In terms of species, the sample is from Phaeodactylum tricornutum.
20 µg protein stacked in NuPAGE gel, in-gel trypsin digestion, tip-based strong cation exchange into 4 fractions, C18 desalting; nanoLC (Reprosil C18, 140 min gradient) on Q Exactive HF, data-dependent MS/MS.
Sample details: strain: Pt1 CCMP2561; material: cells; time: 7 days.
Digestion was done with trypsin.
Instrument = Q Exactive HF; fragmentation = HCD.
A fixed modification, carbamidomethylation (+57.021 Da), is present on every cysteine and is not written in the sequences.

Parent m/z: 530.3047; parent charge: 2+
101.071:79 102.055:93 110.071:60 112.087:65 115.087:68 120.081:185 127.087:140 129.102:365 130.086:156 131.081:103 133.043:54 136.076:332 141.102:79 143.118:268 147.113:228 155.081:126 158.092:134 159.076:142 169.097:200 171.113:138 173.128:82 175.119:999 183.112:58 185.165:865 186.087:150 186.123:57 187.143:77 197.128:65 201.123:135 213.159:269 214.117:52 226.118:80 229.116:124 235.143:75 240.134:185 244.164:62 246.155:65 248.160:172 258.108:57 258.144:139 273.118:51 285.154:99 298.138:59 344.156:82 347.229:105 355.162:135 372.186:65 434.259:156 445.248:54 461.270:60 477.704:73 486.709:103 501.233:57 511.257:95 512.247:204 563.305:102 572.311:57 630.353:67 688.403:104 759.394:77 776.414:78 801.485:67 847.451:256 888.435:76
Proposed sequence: IVANVESVTK (confidence 99%)
Formula: C46H82N12O16
Mass error: -2.2 ppm
Intensity explained: 33%
Bond coverage: 7 of 9
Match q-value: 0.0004
Precursor neutral mass: 1058.595 Da
Residues the ladder does not order: I1-V2, N4-V5
Marked peaks: 147.113 -> y1 +K, 248.160 -> y2 +T, 347.229 -> y3 +V, 434.259 -> y4 +S, 563.305 -> y5 +E, 776.414 -> y7 +NV, 847.451 -> y8 +A, 213.159 -> b2 +IV, 129.102 -> y1-H2O, 130.086 -> y1-NH3, 759.394 -> y7-NH3, 185.165 -> a2, 285.154 -> int. VAN, 102.055 -> Imm-E